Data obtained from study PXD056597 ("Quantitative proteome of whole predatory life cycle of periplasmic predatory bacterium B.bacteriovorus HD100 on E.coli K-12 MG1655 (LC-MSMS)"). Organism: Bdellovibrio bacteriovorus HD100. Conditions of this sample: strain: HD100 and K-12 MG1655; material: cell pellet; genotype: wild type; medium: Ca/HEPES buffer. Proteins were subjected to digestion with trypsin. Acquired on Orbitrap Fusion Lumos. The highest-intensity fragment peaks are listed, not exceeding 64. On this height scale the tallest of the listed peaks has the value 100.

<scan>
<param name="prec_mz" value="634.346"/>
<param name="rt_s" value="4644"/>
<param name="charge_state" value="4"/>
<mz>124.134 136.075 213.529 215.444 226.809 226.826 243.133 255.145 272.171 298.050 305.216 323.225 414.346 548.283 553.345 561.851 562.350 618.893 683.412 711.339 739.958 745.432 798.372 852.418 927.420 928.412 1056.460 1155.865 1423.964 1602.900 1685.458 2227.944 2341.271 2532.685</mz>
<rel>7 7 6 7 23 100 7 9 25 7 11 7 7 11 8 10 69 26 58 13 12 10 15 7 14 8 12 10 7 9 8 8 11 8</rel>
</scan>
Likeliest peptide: (+304.21)-IESGK(+304.21)LELEESYFEPR
Posterior probability: 99%
Mods: a TMTpro tag on the N-terminus and a TMTpro tag on K5
Matched intensity: 53%
Backbone bonds with an ion: 9 of 15
Taxon: Bdellovibrio bacteriovorus
Precursor neutral mass: 2533.355 Da
Residues whose order the peaks leave open: I1-K5, F13-E14, P15-R16
Interpreted peaks: b5(2+) (562.350); b7(2+) (683.412); b6(2+) (618.893); y2 (272.171); y6 (798.372); y7 (927.420); y5 (711.339); b8(2+) (739.958); y8 (1056.460); intact tag (305.216); y4 (548.283); y2-17 (255.145); b5-18(2+) (553.345); internal LE (243.133); imm(Y) (136.075)